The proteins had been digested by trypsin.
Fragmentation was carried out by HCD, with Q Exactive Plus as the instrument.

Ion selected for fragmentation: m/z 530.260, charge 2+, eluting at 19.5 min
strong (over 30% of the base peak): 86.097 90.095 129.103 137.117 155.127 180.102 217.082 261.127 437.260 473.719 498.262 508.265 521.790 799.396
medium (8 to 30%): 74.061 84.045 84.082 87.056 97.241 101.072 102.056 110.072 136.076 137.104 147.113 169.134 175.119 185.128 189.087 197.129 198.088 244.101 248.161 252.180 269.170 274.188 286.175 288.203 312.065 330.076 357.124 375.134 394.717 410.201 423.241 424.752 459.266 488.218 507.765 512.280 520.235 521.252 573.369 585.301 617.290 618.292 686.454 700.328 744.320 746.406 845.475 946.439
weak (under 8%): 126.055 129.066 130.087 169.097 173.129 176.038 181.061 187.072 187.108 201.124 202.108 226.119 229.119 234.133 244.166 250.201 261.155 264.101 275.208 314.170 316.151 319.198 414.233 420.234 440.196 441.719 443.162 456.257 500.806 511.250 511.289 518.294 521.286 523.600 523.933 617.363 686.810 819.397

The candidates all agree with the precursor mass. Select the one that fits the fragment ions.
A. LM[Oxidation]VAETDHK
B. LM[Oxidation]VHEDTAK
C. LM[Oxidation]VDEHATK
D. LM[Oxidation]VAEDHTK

C. The b and y ion matches total 6 for A, 7 for B, 10 for C and 7 for D.

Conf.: very high
What each peak is:
74.061: imm(T)
84.045: imm(E-H2O)
84.082: imm(K-NH3)
86.097: imm(L/I)
102.056: imm(E)
110.072: imm(H)
129.103: y1-H2O
130.087: y1-NH3
147.113: y1
197.129: b2-CH4SO
248.161: y2
261.127: b2
319.198: y3
441.719: y8-CH4SO^2+
456.257: y4
473.719: y8^2+
498.262: parent-CH4SO^2+
521.252: parent-H2O^2+
585.301: y5
700.328: y6
799.396: y7
946.439: y8